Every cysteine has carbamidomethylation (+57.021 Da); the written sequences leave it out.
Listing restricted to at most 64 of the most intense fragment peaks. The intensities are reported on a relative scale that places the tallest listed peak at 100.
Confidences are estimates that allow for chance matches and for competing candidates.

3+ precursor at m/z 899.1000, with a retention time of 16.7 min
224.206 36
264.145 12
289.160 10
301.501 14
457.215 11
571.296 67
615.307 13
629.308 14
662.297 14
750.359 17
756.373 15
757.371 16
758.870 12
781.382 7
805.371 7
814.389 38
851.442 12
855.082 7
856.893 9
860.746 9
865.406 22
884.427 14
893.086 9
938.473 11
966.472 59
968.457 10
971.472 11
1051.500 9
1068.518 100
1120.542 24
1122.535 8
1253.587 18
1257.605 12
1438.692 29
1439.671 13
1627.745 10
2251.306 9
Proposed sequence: DGAGRPVQGQPGHGQGQPSQGQPGQGGR
Probability: 90%
Molecular formula: C108H171N43O39
Theoretical neutral mass: 2694.2719 Da
Mass error: +2.3 ppm
Explained intensity: 74%
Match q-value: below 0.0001
Neutral mass: 2694.278 Da
Assignments:
y3	289.160
b5	457.215
y6	571.296
b13²⁺	629.308
b16²⁺	750.359
y8	756.373
b8	781.382
b17-H2O²⁺	805.371
b17²⁺	814.389
y18-NH3²⁺	856.893
y18²⁺	865.406
y9	884.427
precursor-H2O³⁺	893.086
a10	938.473
b10	966.472
y10	971.472
y11-NH3	1051.500
y11	1068.518
b12	1120.542
y13	1253.587
b13	1257.605
y15	1438.692
b17	1627.745

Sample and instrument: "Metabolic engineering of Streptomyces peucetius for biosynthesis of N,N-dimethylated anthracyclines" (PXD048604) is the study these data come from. The sample was obtained from Streptomyces peucetius subsp. caesius. The peptides come from proteins digested with trypsin. Spectra were acquired by HCD fragmentation; the instrument was Q Exactive HF.